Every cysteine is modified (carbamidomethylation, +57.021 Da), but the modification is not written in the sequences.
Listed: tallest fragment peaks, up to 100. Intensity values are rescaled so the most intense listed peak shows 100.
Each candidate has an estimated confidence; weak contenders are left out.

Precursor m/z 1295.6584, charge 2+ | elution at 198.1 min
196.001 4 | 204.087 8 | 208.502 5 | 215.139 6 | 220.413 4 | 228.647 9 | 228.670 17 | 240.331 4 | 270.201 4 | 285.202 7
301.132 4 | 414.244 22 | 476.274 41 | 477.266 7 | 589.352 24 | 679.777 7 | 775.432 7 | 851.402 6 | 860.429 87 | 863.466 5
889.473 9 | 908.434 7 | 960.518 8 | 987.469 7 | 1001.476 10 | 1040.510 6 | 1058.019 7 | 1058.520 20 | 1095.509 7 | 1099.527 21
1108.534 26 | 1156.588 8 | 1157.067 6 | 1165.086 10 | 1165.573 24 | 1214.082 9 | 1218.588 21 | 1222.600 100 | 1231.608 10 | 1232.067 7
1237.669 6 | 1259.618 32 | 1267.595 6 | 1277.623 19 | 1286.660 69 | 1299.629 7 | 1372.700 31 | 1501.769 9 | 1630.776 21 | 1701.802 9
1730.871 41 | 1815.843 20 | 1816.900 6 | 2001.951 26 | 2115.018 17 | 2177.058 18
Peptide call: RKEPSFDNWVIEEANWLTLDK (confidence 0.99)
Formula: C118H176N30O36
Calculated monoisotopic mass: 2589.2864 Da
Bond coverage: 15 of 20
Protein's organism: Mus musculus
Identified fragments:
215.14: LT internal
285.20: b2
414.24: b3
476.27: y4
589.35: y5
775.43: y6
851.40: b14²⁺
860.43: b7
889.47: y7
908.43: b15²⁺
960.52: y8
1001.48: b16²⁺
1040.51: y17²⁺
1058.02: b17²⁺
1099.53: b18-H2O²⁺
1108.53: b18²⁺
1156.59: b19-NH3²⁺
1165.09: b19²⁺
1214.08: b20-NH3²⁺
1218.59: y10
1222.60: b20²⁺
1259.62: b10
1286.66: p-H2O²⁺
1372.70: b11
1501.77: b12
1630.78: b13
1701.80: b14
1730.87: y14
1815.84: b15
2001.95: b16
2115.02: b17
2177.06: y18

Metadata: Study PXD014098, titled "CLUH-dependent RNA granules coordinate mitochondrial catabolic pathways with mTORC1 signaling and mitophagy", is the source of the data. The sample under study is from Mus musculus. Recorded for this sample: material: primary hepatocytes; genotype: liver-specific Cluh knockout. Digestion protease: trypsin. Fragment spectra were generated by HCD and measured on Q Exactive.